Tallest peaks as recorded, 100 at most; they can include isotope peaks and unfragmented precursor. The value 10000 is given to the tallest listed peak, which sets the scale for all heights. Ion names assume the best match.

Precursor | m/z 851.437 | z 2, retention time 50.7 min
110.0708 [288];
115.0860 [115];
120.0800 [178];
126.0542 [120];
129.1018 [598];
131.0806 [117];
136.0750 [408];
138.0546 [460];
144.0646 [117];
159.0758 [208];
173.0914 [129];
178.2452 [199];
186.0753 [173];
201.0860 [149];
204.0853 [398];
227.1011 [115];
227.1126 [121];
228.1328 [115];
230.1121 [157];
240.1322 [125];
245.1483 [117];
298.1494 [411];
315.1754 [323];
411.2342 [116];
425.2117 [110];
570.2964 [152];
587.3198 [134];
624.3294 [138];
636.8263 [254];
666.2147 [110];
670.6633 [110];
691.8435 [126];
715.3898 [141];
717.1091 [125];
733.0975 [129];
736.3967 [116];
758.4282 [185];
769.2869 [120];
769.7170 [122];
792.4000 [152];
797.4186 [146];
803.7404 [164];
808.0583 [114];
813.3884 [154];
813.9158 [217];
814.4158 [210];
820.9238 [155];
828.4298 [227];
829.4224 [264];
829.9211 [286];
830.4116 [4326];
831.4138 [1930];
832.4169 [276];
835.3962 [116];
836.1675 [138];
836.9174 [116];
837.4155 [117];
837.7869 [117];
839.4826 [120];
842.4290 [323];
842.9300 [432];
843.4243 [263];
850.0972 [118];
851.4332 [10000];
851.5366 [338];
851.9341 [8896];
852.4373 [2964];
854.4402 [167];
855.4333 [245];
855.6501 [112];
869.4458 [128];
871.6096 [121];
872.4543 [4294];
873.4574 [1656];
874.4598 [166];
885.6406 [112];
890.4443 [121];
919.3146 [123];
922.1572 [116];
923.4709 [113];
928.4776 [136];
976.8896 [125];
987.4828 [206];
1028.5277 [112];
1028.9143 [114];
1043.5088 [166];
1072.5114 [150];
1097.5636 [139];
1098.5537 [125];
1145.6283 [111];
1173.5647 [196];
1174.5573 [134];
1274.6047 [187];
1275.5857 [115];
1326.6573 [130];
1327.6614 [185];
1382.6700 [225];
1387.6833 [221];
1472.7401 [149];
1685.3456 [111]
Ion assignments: 587.3198 [y5], 872.4543 [y8 +PTS], 987.4828 [y9 +D], 1173.5647 [y10 +W], 1274.6047 [y11 +T], 1387.6833 [y12 +L], 159.0758 [b2 +SA], 315.1754 [b3 +R], 715.3898 [b6 +LTW], 830.4116 [b7 +D], 813.9158 [b14²⁺], 570.2964 [y5-NH3], 854.4402 [y8-H2O], 855.4333 [y8-NH3], 298.1494 [b3-NH3], 411.2342 [b4-NH3], 813.3884 [b7-NH3], 1382.6700 [b12-NH3], 691.8435 [b12-NH3²⁺], 131.0806 [a2], 842.4290 [prec-H2O²⁺], 842.9300 [prec-NH3²⁺], 851.4332 [prec²⁺], 228.1328 [internal IN], 814.4158 [b14²⁺ 13C], 831.4138 [b7 13C], 832.4169 [b7 13C2], 843.4243 [prec-NH3²⁺ 13C], 851.9341 [prec²⁺ 13C], 852.4373 [prec²⁺ 13C2], 873.4574 [y8 13C], 874.4598 [y8 13C2]
Ranked matches:
#1 SARLTWDPTSRQING [almost certain, 99%]
Calculated monoisotopic mass: 1700.8594 Da | Intensity explained: 78% | Bond coverage: 8 of 14 | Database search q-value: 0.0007 | Protein match: Collagen alpha-1(XIV) chain (COL14A1, Q05707) | Location: 550-564

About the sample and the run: Organism(s): Homo sapiens. The spectra come from peptides that were not subjected to protease digestion. Instrument used: LTQ Orbitrap. Fragmentation used: HCD.